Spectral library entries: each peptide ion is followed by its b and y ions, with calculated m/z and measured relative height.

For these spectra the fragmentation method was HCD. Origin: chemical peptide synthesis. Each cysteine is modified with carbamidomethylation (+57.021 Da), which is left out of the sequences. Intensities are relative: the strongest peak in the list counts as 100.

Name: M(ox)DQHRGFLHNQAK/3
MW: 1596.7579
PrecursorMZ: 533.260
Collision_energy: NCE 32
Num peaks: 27
147.113 50 y1
218.150 43 y2
263.070 23 b2
299.159 35 y5(2+)
342.648 10 b5(2+)
346.208 11 y3
355.701 7 y6(2+)
371.158 8 b6(2+)
391.128 13 b3
444.693 29 b7(2+)
457.746 3 y8(2+)
460.251 49 y4
501.235 24 b8(2+)
535.796 32 y9(2+)
569.764 25 b9(2+)
597.310 60 y5
604.326 100 y10(2+)
626.786 67 b10(2+)
668.355 68 y11(2+)
684.288 4 b5
690.815 63 b11(2+)
710.394 23 y6
725.869 73 y12(2+)
857.463 4 y7
888.378 8 b7
914.484 12 y8
1001.462 22 b8

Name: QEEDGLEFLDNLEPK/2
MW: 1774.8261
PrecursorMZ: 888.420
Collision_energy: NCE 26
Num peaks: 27
147.113 5 y1
244.166 100 y2
258.108 31 b2
373.208 19 y3
387.151 14 b3
486.292 6 y4
502.178 9 b4
559.199 5 b5
600.335 19 y5
672.284 12 b6
715.362 44 y6
759.870 3 y13(2+)
801.326 13 b7
824.391 2 y14(2+)
828.446 44 y7
948.395 6 b8
975.515 82 y8
1061.479 4 b9
1104.557 80 y9
1176.505 3 b10
1217.641 12 y10
1274.663 26 y11
1290.548 2 b11
1389.690 15 y12
1403.633 3 b12
1518.732 15 y13
1532.675 6 b13

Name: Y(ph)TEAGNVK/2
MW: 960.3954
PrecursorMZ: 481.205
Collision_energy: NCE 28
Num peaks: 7
147.113 43 y1
246.181 39 y2
345.085 43 b2
417.246 28 y4
488.283 49 y5
617.325 100 y6
718.373 35 y7